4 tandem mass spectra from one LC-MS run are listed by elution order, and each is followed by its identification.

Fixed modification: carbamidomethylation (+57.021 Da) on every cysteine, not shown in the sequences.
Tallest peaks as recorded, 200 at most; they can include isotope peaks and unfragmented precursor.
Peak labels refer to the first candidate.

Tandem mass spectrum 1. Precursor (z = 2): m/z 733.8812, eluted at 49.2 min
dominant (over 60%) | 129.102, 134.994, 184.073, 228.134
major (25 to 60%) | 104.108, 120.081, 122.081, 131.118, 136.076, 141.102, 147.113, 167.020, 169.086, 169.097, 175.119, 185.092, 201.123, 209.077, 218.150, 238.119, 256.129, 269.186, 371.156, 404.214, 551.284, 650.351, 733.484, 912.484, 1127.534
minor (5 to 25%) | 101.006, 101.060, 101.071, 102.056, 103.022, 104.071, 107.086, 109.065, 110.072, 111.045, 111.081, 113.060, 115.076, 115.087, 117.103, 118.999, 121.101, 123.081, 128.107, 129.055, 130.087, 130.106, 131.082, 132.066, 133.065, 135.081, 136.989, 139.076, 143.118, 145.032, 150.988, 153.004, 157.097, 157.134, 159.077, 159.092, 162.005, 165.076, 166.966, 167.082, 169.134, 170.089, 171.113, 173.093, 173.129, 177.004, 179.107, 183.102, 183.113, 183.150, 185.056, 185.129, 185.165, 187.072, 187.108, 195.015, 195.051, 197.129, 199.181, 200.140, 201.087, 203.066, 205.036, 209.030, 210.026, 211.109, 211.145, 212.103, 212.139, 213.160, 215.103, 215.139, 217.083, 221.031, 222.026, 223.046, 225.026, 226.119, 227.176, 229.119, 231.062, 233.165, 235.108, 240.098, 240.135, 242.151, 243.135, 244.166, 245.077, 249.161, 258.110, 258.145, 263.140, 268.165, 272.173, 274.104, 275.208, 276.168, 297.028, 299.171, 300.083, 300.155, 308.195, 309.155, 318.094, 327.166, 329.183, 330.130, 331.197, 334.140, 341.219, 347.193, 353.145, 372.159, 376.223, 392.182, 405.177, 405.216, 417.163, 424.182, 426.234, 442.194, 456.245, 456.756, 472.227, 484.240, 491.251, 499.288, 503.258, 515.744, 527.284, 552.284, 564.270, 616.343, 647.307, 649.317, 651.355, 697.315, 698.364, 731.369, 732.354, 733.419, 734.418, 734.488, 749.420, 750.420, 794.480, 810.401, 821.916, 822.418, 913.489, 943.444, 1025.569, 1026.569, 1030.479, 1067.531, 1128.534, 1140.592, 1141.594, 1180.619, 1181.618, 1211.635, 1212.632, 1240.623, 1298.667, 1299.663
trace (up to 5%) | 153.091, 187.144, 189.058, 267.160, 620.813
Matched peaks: 102.056 is E immonium | 120.081 is F immonium | 129.102 is y1-H2O | 130.087 is y1-NH3 | 130.106 is y1-H2O isotope | 136.076 is Y immonium | 141.102 is a2 | 147.113 is y1 | 169.097 is b2 | 200.140 is y2-H2O | 201.123 is y2-NH3 | 218.150 is y2 | 228.134 is a3 | 238.119 is b3-H2O | 240.098 is internal GEA-H2O | 256.129 is b3 | 258.110 is internal GEA | 274.104 is internal SAD | 299.171 is a4 | 300.155 is internal ADI | 309.155 is b4-H2O | 327.166 is b4 | 329.183 is y3-H2O | 334.140 is internal FGE | 347.193 is y3 | 371.156 is internal PSAD | 372.159 is internal PSAD isotope | 376.223 is internal IYV | 392.182 is internal DIY | 404.214 is y4 | 405.177 is internal FGEA | 405.216 is y4 isotope | 424.182 is b5-H2O | 442.194 is b5 | 484.240 is internal PSADI | 491.251 is internal DIYV | 551.284 is y5 | 552.284 is y5 isotope | 647.307 is internal PSADIY | 650.351 is y6 | 651.355 is y6 isotope | 698.364 is y13++ | 749.420 is y7 | 750.420 is y7 isotope | 912.484 is y8 | 913.489 is y8 isotope | 1025.569 is y9 | 1026.569 is y9 isotope | 1140.592 is y10 | 1141.594 is y10 isotope | 1211.635 is y11 | 1212.632 is y11 isotope | 1298.667 is y12 | 1299.663 is y12 isotope
Proposed sequence: APSADIYVVFGEAK, 99%

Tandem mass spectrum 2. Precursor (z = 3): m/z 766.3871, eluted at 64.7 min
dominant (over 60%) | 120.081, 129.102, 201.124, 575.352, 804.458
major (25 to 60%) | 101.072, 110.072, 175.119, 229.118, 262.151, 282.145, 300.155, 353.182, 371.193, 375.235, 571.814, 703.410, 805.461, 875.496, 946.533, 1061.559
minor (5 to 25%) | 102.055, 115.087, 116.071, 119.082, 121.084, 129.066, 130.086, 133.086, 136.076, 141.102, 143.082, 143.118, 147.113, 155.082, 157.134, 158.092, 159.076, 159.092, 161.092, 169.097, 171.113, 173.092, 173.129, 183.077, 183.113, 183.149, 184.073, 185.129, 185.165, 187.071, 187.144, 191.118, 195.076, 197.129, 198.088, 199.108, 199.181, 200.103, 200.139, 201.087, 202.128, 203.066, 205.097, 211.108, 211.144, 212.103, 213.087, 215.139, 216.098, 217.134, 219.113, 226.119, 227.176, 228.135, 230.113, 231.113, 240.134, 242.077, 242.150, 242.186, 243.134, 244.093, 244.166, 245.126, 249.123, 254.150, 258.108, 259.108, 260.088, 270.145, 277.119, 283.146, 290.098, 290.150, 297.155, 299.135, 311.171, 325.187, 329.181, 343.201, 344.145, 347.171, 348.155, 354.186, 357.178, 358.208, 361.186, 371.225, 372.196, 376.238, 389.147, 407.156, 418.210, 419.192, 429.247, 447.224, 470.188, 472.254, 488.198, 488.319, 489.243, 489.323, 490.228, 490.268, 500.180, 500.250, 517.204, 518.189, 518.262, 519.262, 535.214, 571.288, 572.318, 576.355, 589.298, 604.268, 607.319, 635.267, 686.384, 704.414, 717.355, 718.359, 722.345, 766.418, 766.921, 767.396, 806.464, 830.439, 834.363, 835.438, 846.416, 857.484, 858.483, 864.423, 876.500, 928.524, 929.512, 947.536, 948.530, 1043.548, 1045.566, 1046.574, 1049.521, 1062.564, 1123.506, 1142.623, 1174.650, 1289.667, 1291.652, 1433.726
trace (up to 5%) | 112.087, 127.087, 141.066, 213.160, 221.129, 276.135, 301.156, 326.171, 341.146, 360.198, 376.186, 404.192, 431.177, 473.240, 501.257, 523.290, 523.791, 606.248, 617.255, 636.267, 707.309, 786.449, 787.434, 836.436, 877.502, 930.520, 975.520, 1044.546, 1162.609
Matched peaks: 101.072 is Q immonium | 102.055 is a1 | 112.087 is R-NH3 immonium | 115.087 is internal AA-CO | 120.081 is F immonium | 121.084 is F immonium isotope | 143.082 is internal AA | 143.118 is internal VA-CO | 155.082 is internal AT-H2O | 158.092 is y1-NH3 | 159.076 is internal DA-CO | 171.113 is internal VA | 173.092 is internal AT | 175.119 is y1 | 187.071 is internal DA | 191.118 is internal AF-CO | 198.088 is internal QS-H2O | 199.181 is internal LL-CO | 200.103 is internal AQ | 201.124 is a2 | 202.128 is a2 isotope | 203.066 is internal SD | 205.097 is internal FG | 211.108 is b2-H2O | 212.103 is internal TQ-H2O | 216.098 is internal QS | 219.113 is internal AF | 227.176 is internal LL | 229.118 is b2 | 230.113 is internal TQ | 231.113 is internal TQ isotope | 242.077 is internal GSD-H2O | 242.150 is internal VAA | 245.126 is y2-NH3 | 258.108 is internal DAA | 260.088 is internal GSD | 262.151 is y2 | 276.135 is internal QF | 282.145 is b3-H2O | 283.146 is b3-H2O isotope | 290.150 is internal AAF | 300.155 is b3 | 301.156 is b3 isotope | 311.171 is internal QSL-H2O | 329.181 is internal QSL | 343.201 is y6-H2O++ | 344.145 is internal DLD | 347.171 is internal FAQ | 353.182 is b4-H2O | 354.186 is b4-H2O isotope | 358.208 is y3-NH3 | 361.186 is internal AAFA | 371.193 is b4 | 372.196 is b4 isotope | 375.235 is y3 | 376.238 is y3 isotope | 404.192 is internal AQFG | 407.156 is internal FGSD | 418.210 is internal AFAQ | 429.247 is y8-H2O++ | 431.177 is internal SDLD | 488.319 is y4 | 489.323 is y4 isotope | 490.268 is a5 | 500.250 is b5-H2O | 501.257 is b5-H2O isotope | 518.262 is b5 | 519.262 is b5 isotope | 571.288 is b6-H2O | 575.352 is y5 | 576.355 is y5 isotope | 589.298 is b6 | 686.384 is y6-NH3 | 703.410 is y6 | 704.414 is y6 isotope | 717.355 is b7 | 718.359 is b7 isotope | 786.449 is y7-H2O | 787.434 is y7-NH3 | 804.458 is y7 | 805.461 is y7 isotope | 806.464 is y7 2nd isotope | 836.436 is a8 | 846.416 is b8-H2O | 857.484 is y8-H2O | 858.483 is y8-H2O isotope | 864.423 is b8 | 875.496 is y8 | 876.500 is y8 isotope | 877.502 is y8 2nd isotope | 928.524 is y9-H2O | 929.512 is y9-NH3 | 930.520 is y9-NH3 isotope | 946.533 is y9 | 947.536 is y9 isotope | 1043.548 is y10-H2O | 1044.546 is y10-H2O isotope | 1061.559 is y10 | 1062.564 is y10 isotope | 1123.506 is b11 | 1174.650 is y11 | 1289.667 is y12 | 1433.726 is y14
Proposed sequence: EVAAFAQFGSDLDAATQSLLSR, 99%

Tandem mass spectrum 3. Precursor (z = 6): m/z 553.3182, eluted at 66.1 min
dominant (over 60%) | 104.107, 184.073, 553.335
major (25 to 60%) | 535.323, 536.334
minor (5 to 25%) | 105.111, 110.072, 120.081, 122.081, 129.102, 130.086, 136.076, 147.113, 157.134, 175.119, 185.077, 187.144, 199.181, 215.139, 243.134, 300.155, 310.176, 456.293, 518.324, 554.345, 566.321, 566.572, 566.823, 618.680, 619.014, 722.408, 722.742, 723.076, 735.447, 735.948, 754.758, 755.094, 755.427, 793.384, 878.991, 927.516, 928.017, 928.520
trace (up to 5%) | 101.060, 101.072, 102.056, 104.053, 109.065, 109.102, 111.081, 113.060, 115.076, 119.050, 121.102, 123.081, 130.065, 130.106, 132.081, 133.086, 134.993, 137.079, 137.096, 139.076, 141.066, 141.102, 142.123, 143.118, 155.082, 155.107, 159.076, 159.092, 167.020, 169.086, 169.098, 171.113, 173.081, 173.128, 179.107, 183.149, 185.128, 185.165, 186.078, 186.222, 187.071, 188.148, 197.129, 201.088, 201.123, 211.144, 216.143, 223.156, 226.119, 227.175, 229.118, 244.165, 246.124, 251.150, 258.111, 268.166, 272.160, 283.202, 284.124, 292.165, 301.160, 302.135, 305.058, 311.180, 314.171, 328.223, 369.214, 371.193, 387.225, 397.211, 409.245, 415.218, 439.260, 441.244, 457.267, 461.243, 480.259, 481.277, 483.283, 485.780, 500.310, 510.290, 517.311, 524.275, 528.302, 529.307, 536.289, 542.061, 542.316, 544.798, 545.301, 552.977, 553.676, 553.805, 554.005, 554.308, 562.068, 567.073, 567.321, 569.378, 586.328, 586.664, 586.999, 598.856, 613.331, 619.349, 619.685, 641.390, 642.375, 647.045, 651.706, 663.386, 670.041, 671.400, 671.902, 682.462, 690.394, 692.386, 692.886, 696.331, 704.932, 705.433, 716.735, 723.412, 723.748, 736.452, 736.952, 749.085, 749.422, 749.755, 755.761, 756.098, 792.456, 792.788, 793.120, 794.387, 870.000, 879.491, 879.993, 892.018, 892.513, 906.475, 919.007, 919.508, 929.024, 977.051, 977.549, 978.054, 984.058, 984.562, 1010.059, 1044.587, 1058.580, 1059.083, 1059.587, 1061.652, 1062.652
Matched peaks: 101.072 is Q immonium | 102.056 is E immonium | 129.102 is y1-H2O | 130.086 is y1-NH3 | 130.106 is y1-H2O isotope | 136.076 is Y immonium | 137.079 is Y immonium isotope | 147.113 is y1 | 187.144 is a2 | 188.148 is a2 isotope | 197.129 is b2-H2O | 215.139 is b2 | 216.143 is b2 isotope | 292.165 is y2-H2O | 300.155 is internal ALD | 301.160 is internal ALD isotope | 310.176 is y2 | 311.180 is y2 isotope | 314.171 is internal IEA | 328.223 is b3 | 371.193 is internal ALDA | 409.245 is y3 | 439.260 is b4-H2O | 457.267 is b4 | 480.259 is internal PPER | 500.310 is a5 | 510.290 is b5-H2O | 524.275 is y4 | 528.302 is b5 | 529.307 is b5 isotope | 641.390 is b6 | 647.045 is y16+++ | 671.400 is y11++ | 671.902 is y11++ isotope | 696.331 is internal PERPTD | 722.408 is y18+++ | 722.742 is y18+++ isotope | 723.076 is y18+++ 2nd isotope | 723.412 is y18+++ 3rd isotope | 735.447 is y12++ | 735.948 is y12++ isotope | 736.452 is y12++ 2nd isotope | 736.952 is y12++ 3rd isotope | 754.758 is y19+++ | 755.094 is y19+++ isotope | 755.427 is y19+++ 2nd isotope | 755.761 is y19+++ 3rd isotope | 792.456 is y20+++ | 792.788 is y20+++ isotope | 793.120 is y20+++ 2nd isotope | 892.018 is y15++ | 892.513 is y15++ isotope
Proposed sequence: TLIEALDAIIPPERPTDKPLRLPLQDVYK, 90%

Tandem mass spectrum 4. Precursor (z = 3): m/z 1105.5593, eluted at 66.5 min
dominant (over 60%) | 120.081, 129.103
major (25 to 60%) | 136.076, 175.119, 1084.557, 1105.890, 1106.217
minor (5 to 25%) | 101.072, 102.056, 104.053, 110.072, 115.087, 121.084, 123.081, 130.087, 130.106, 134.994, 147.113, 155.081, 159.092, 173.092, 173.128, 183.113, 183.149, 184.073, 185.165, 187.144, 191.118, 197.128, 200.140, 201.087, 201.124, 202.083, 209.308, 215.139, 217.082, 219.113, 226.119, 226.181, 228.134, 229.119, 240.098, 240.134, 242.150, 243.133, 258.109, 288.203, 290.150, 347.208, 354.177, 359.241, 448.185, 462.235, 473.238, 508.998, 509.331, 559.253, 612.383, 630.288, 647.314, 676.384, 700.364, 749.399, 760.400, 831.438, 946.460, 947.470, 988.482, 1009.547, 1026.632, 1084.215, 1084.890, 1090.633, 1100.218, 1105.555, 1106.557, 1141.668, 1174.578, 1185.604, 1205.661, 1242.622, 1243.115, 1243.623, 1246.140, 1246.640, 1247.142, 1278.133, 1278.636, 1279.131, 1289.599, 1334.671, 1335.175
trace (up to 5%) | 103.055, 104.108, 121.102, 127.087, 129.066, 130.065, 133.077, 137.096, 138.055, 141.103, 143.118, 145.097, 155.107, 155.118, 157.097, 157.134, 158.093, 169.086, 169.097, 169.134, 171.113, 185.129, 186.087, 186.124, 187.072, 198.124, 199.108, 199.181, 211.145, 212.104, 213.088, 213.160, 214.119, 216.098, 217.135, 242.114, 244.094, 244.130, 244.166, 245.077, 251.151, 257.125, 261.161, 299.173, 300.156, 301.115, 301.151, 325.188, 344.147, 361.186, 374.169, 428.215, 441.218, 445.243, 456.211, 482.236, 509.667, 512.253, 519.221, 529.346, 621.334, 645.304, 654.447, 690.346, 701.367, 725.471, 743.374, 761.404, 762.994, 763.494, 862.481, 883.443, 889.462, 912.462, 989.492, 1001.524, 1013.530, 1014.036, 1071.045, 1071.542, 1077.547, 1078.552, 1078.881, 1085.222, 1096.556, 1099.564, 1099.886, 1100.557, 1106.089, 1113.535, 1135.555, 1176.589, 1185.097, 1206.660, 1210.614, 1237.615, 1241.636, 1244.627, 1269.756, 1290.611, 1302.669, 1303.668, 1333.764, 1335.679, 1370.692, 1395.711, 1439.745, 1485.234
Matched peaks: 101.072 is Q immonium | 102.056 is E immonium | 104.053 is M immonium | 120.081 is F immonium | 121.084 is F immonium isotope | 136.076 is Y immonium | 158.093 is y1-NH3 | 175.119 is y1 | 183.113 is b2-NH3 | 200.140 is b2 | 288.203 is y2 | 299.173 is internal NAI | 300.156 is internal IAD | 301.115 is internal DNA | 344.147 is internal DLD | 347.208 is b3 | 448.185 is internal AFDN | 462.235 is b4 | 529.346 is y4 | 559.253 is b5-NH3 | 612.383 is y5-CH4SO | 630.288 is b6-NH3 | 645.304 is b12++ | 647.314 is b6 | 676.384 is y5 | 725.471 is y6-CH4SO | 743.374 is b7-NH3 | 760.400 is b7 | 761.404 is b7 isotope | 831.438 is b8 | 912.462 is y15-H2O++ | 946.460 is b9 | 947.470 is b9 isotope | 1013.530 is y17++ | 1014.036 is y17++ isotope | 1026.632 is y9-CH4SO | 1071.045 is y18++ | 1071.542 is y18++ isotope | 1084.215 is precursor-CH4SO+++ | 1084.557 is precursor-CH4SO+++ isotope | 1084.890 is precursor-CH4SO+++ 2nd isotope | 1085.222 is precursor-CH4SO+++ 3rd isotope | 1090.633 is y9 | 1099.564 is precursor-H2O+++ | 1105.555 is precursor+++ | 1105.890 is precursor+++ isotope | 1106.217 is precursor+++ 2nd isotope | 1106.557 is precursor+++ 3rd isotope | 1174.578 is b11 | 1176.589 is y20-NH3++ | 1185.097 is y20++ | 1185.604 is y20++ isotope | 1205.661 is y10 | 1206.660 is y10 isotope | 1210.614 is y21-CH4SO++ | 1242.622 is y21++ | 1243.115 is y21++ isotope | 1243.623 is y21++ 2nd isotope | 1246.140 is y22-CH4SO++ | 1246.640 is y22-CH4SO++ isotope | 1247.142 is y22-CH4SO++ 2nd isotope | 1269.756 is y11-CH4SO | 1278.133 is y22++ | 1278.636 is y22++ isotope | 1279.131 is y22++ 2nd isotope | 1289.599 is b12 | 1290.611 is b12 isotope | 1302.669 is y23-CH4SO++ | 1333.764 is y11 | 1334.671 is y23++ | 1335.175 is y23++ isotope | 1335.679 is y23++ 2nd isotope
Proposed sequence: KAFDNAIADLDDLAEESYKDSTLIM[Oxidation]QLLR, 99%

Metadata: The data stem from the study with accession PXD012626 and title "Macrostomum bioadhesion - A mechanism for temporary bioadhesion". The sample was obtained from Macrostomum lignano. Conditions of this sample: strain: DV1. Proteins were subjected to digestion with trypsin. The instrument in this experiment was Q Exactive; ions were fragmented by HCD.